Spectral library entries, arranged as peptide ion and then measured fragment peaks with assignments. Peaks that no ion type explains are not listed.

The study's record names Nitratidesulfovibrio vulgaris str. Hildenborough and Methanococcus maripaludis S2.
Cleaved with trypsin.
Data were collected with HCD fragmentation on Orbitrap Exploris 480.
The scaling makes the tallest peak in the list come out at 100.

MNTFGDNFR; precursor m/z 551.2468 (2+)
mz:104.053; rel:55; ann:imm. M
mz:120.081; rel:33; ann:imm. F
mz:175.120; rel:28; ann:y1
mz:229.065; rel:14; ann:b2-NH3
mz:246.092; rel:37; ann:b2
mz:329.130; rel:10; ann:b3-H2O
mz:347.139; rel:14; ann:b3
mz:436.232; rel:26; ann:y3
mz:476.715; rel:11; ann:y8-H2O^2+
mz:608.281; rel:100; ann:y5
mz:755.350; rel:71; ann:y6
mz:953.422; rel:12; ann:y8-NH3
mz:970.442; rel:30; ann:y8
Estimated confidence: 99%

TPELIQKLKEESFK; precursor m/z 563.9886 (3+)
mz:102.055; rel:4; ann:imm. E
mz:120.081; rel:4; ann:imm. F
mz:129.103; rel:26; ann:y1-H2O
mz:130.087; rel:7; ann:y1-NH3
mz:147.113; rel:13; ann:y1
mz:171.113; rel:17; ann:a2
mz:199.108; rel:20; ann:b2
mz:227.102; rel:13; ann:internal PE
mz:294.183; rel:4; ann:y2
mz:328.151; rel:8; ann:b3
mz:340.188; rel:6; ann:internal PEL
mz:381.216; rel:6; ann:y3
mz:441.241; rel:6; ann:b4
mz:510.258; rel:4; ann:y4
mz:530.304; rel:100; ann:y13^3+
mz:557.985; rel:10; ann:precursor-H2O^3+
mz:558.318; rel:13; ann:precursor-NH3^3+
mz:559.814; rel:6; ann:y9-H2O^2+
mz:560.305; rel:7; ann:y9-NH3^2+
mz:568.822; rel:8; ann:y9^2+
mz:625.363; rel:20; ann:y10^2+
mz:639.296; rel:10; ann:y5
mz:681.905; rel:36; ann:y11^2+
mz:737.422; rel:14; ann:y12-H2O^2+
mz:746.426; rel:43; ann:y12^2+
mz:767.395; rel:13; ann:y6
mz:794.954; rel:25; ann:y13^2+
mz:880.481; rel:13; ann:y7
mz:1008.572; rel:7; ann:y8
mz:1136.636; rel:5; ann:y9
Estimated confidence: 99%

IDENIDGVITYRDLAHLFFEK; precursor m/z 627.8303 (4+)
mz:102.056; rel:13; ann:imm. E
mz:110.072; rel:14; ann:imm. H
mz:120.081; rel:14; ann:imm. F
mz:129.103; rel:20; ann:y1-H2O
mz:147.114; rel:10; ann:y1
mz:185.166; rel:48; ann:internal VI-CO
mz:201.124; rel:26; ann:a2
mz:213.161; rel:21; ann:internal VI
mz:217.083; rel:18; ann:internal DE-CO
mz:229.119; rel:33; ann:b2
mz:244.094; rel:14; ann:internal EN
mz:245.077; rel:21; ann:internal DE
mz:359.122; rel:24; ann:internal DEN
mz:423.225; rel:11; ann:y3
mz:472.206; rel:9; ann:b4
mz:570.297; rel:18; ann:y4
mz:642.006; rel:12; ann:y16^3+
mz:683.383; rel:14; ann:y5
mz:770.409; rel:25; ann:y12^2+
mz:826.950; rel:54; ann:y13^2+
mz:904.993; rel:58; ann:y15^2+
mz:962.506; rel:100; ann:y16^2+
mz:1019.050; rel:21; ann:y17^2+
mz:1076.073; rel:11; ann:y18^2+
Estimated confidence: 85%
Lower-ranked matches: IDENIDGVITYRDLAHIFFEK (15%)

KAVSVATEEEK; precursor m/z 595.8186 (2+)
mz:129.102; rel:100; ann:y1-H2O
mz:130.087; rel:13; ann:y1-NH3
mz:147.113; rel:40; ann:y1
mz:200.140; rel:19; ann:b2
mz:587.298; rel:49; ann:precursor-NH3^2+
mz:706.327; rel:18; ann:y6
mz:805.397; rel:14; ann:y7
mz:892.427; rel:33; ann:y8
mz:991.494; rel:32; ann:y9
mz:1044.511; rel:13; ann:b10
mz:1062.529; rel:29; ann:y10
Estimated confidence: 99%